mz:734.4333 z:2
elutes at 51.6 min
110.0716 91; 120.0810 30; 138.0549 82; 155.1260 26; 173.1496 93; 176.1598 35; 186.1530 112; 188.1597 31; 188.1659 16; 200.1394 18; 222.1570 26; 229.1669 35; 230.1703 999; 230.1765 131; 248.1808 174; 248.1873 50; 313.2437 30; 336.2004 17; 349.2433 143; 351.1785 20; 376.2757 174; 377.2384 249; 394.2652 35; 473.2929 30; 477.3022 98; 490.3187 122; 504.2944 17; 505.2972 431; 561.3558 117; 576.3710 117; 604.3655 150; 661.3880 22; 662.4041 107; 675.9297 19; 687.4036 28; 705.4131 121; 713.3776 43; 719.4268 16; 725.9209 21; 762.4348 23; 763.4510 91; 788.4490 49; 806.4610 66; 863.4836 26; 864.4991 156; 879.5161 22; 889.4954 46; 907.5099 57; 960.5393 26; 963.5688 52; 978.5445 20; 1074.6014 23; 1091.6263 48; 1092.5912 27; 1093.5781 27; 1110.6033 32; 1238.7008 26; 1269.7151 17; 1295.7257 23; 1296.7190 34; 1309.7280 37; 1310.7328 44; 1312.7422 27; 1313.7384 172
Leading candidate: (+229.16)-FQVTTTANK(+229.16) - confident, 99%
PTMs: a TMT 6/10/11-plex tag on the N-terminus and a TMT 6/10/11-plex tag on K9; Precursor mass error: +1.5 ppm; Explained intensity: 69%; Bond coverage: 8 of 8; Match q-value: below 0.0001; From protein: Serine/threonine-protein kinase WNK1 (WNK1, Q9H4A3); Observed mass: 1466.852 Da; Order not shown by the fragments: none
Ion assignments: 120.0810 [imm(F)], 230.1703 [intact tag], 349.2433 [a1], 376.2757 [y1], 377.2384 [b1], 473.2929 [y2-NH3], 477.3022 [a2], 490.3187 [y2], 505.2972 [b2], 561.3558 [y3], 576.3710 [a3], 604.3655 [b3], 662.4041 [y4], 687.4036 [b4-H2O], 705.4131 [b4], 725.9209 [parent-NH3 2+], 763.4510 [y5], 788.4490 [b5-H2O], 806.4610 [b5], 864.4991 [y6], 879.5161 [a6], 889.4954 [b6-H2O], 907.5099 [b6], 960.5393 [b7-H2O], 963.5688 [y7], 978.5445 [b7], 1074.6014 [y8-NH3], 1091.6263 [y8], 1092.5912 [b8]

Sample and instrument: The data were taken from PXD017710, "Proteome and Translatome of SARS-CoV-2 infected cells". The sample originates from Homo sapiens. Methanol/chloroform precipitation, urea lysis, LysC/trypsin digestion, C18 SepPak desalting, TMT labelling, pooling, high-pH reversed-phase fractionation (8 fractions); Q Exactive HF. Protein digestion was performed with trypsin. Recorded with HCD fragmentation (instrument: Q Exactive HF).